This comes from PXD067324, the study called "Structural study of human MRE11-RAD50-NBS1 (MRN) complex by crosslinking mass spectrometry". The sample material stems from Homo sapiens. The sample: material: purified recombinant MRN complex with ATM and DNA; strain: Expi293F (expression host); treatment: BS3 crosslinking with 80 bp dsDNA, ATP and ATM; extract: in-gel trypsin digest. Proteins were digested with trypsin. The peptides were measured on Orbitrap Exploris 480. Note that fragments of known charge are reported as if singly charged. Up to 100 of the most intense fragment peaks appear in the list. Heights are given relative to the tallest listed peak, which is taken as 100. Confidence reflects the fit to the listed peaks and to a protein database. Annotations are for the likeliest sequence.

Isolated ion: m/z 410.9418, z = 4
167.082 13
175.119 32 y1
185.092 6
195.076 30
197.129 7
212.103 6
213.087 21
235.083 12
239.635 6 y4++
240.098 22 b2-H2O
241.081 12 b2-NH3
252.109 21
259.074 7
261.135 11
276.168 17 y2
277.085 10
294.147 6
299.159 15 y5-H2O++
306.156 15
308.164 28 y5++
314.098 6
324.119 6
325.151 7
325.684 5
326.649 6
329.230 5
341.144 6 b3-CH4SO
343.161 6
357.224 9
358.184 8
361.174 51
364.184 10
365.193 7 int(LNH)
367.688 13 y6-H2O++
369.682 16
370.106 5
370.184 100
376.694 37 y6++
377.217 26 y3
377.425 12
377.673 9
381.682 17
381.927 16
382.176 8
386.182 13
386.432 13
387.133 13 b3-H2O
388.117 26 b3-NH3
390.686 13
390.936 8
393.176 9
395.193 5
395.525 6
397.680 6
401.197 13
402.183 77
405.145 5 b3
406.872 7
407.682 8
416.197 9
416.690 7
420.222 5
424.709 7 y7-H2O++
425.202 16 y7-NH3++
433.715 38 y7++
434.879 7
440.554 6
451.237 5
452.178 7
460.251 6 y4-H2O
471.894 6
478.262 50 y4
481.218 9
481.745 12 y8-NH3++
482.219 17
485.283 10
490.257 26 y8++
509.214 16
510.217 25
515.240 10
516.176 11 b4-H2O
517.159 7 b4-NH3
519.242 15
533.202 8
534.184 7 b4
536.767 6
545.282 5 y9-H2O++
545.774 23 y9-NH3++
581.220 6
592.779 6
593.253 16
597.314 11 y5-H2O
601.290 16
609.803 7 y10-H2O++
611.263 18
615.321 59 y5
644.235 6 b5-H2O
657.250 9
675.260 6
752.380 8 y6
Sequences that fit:
* QEM(ox)EQLNHHTTTR: 0.99
Chemical formula: C65H105N23O25S | Share of listed intensity explained: 39% | Cleavages seen: 10 of 12 | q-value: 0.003 | Protein's organism: Homo sapiens | Observed mass: 1639.738 Da | Peptide ends: one end was not made by the enzyme | Order not fixed by the main ion series: Q1-M3